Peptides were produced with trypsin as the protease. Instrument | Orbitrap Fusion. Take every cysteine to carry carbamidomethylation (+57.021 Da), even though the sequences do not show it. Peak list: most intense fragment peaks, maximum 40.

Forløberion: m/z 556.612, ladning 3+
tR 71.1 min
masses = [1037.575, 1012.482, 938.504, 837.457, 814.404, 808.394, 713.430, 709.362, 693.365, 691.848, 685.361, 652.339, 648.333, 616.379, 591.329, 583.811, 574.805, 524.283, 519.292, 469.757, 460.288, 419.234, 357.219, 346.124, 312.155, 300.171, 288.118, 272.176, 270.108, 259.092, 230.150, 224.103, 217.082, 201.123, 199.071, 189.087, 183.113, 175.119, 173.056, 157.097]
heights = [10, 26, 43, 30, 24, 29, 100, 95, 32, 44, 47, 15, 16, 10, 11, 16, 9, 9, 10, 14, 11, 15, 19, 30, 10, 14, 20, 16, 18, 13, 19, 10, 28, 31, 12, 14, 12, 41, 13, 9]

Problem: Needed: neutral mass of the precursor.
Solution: Neutral mass = 3 × (m/z − 1.00728) = 1666.814 Da.

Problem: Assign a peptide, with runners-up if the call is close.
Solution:
1. GDLSEEVTKGGATFTR	0.99

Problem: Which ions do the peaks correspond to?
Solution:
m/z 173.056: b2
m/z 175.119: y1
m/z 183.113: int. LS-18
m/z 189.087: int. SE-28
m/z 199.071: int. SE-18
m/z 201.123: int. LS
m/z 217.082: int. SE
m/z 230.150: int. TK
m/z 259.092: int. EE
m/z 346.124: int. SEE
m/z 419.234: y8^2
m/z 469.757: y9^2
m/z 519.292: y10^2
m/z 524.283: y4
m/z 574.805: y11-18^2
m/z 583.811: y11^2
m/z 648.333: y12^2
m/z 652.339: y6
m/z 691.848: y13^2
m/z 709.362: y7
m/z 837.457: y8
m/z 938.504: y9
m/z 1037.575: y10

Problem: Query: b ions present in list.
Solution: b2.

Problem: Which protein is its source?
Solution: Malate synthase G (glcB, Q5LPK9, Ruegeria pomeroyi), residues 290 to 305.